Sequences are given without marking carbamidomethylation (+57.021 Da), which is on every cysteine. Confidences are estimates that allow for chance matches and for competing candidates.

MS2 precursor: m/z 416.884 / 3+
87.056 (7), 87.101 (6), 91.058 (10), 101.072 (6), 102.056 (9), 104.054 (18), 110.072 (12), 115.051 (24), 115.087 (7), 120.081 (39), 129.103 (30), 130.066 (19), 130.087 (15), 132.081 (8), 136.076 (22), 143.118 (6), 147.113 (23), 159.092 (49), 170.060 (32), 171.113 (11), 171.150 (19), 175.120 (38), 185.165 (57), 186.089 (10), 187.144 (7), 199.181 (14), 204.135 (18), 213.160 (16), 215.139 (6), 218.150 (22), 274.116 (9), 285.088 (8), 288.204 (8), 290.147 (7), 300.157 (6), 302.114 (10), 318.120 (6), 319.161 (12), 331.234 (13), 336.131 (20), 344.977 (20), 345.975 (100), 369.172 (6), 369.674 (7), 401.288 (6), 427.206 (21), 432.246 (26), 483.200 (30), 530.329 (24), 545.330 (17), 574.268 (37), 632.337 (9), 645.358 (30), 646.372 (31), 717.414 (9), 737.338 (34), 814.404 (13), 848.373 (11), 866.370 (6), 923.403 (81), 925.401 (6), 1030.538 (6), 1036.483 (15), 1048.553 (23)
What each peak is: {"102.056": "immonium E", "110.072": "immonium H", "120.081": "immonium F", "136.076": "immonium Y", "175.120": "y1", "185.165": "a2", "213.160": "b2", "290.147": "y2", "300.157": "LGE internal", "369.172": "y5++", "427.206": "y3", "574.268": "y4", "737.338": "y5", "848.373": "y6-H2O", "923.403": "y7", "1036.483": "y8"}
Peptide call: VLLGEYFHDR, very high
Modified residues: none
Calculated mass: 1247.6299 Da
Residues whose order the peaks leave open: V1-L2, G4-E5

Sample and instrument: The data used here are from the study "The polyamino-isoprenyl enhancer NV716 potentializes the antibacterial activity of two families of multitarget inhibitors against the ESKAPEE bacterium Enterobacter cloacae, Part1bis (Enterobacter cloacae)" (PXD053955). The sample comes from Enterobacter cloacae. Conditions of this sample: strain: ATCC 23355; material: cell lysate; extract: streptavidin enrichment of click-labelled proteins. For digestion, trypsin was used. Acquisition instrument: Q Exactive Plus. The peak lists were processed by MaxQuant, which moves fragments of known charge to their 1+ m/z.